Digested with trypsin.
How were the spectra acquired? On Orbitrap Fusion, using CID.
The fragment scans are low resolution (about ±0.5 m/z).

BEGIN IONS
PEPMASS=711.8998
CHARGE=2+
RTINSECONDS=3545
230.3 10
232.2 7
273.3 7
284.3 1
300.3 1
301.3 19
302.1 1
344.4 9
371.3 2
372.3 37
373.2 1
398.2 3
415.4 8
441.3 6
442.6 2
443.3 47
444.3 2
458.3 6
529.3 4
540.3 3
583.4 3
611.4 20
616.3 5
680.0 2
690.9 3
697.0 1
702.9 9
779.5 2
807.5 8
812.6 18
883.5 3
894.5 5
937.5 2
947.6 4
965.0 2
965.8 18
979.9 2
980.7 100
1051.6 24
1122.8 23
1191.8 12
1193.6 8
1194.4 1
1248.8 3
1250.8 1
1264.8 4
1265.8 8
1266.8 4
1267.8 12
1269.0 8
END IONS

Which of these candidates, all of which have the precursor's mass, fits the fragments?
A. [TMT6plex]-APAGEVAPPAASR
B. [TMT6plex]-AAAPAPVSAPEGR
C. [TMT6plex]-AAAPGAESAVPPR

B

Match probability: 99%
Interpreted peaks: y2 232.2, y4 458.3, y5 529.3, y6 616.3, y8 812.6, y9 883.5, y9 2+ 442.6, y10 980.7, y11 1051.6, y12 1122.8, b1 301.3, b2 372.3, b3 443.3, b4 540.3, b5 611.4, b7 807.5, b8 894.5, b9 965.8, b11 1191.8, b12 1248.8, y4-NH3 441.3, b9-H2O 947.6, a1 273.3, a2 344.4, a3 415.4, a5 583.4, parent-H2O 2+ 702.9, b2 isotope 373.2, b3 isotope 444.3